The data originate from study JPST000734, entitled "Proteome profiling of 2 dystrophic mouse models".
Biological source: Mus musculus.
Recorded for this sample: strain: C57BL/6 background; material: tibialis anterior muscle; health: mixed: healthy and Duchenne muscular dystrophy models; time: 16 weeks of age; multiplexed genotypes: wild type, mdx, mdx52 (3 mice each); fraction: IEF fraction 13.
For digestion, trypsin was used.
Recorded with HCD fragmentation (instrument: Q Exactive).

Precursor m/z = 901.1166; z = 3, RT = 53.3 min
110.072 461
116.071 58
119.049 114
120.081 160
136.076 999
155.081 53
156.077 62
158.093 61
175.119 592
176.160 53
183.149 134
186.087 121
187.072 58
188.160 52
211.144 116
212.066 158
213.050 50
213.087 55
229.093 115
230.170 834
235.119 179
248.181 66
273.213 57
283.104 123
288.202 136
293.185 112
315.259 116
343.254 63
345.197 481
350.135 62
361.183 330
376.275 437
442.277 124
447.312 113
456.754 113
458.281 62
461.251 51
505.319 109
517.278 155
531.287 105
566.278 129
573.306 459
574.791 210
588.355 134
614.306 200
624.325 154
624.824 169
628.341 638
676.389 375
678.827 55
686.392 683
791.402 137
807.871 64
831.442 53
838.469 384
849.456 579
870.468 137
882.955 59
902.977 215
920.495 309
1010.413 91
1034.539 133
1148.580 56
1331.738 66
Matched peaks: immonium Y at 136.076 | int. PG at 155.081 | y1-NH3 at 158.093 | y1 at 175.119 | int. AN at 186.087 | int. AD at 187.072 | int. NN at 229.093 | whole tag at 230.170 | int. TTM(+15.99) at 350.135 | y3 at 361.183 | b1 at 458.281 | y5 at 531.287 | b7-NH3^2 at 566.278 | b2 at 573.306 | b7^2 at 574.791 | b8^2 at 624.325 | b8^2 M+1 at 624.824 | y6 at 628.341 | b3 at 686.392 | y7 at 791.402 | b4-H2O at 831.442 | b4 at 849.456 | b5 at 920.495 | b6 at 1034.539 | b7 at 1148.580
Possible sequences:
* (+229.16)-K(+100.02)DLYANNVLSGGTTM(+15.99)YPGIADR [fairly confident]
Molecular formula: C114[13C]4H186N29[15N]O40S | Error: +0.4 ppm | Explained intensity: 56% | Bonds covered: 13 of 21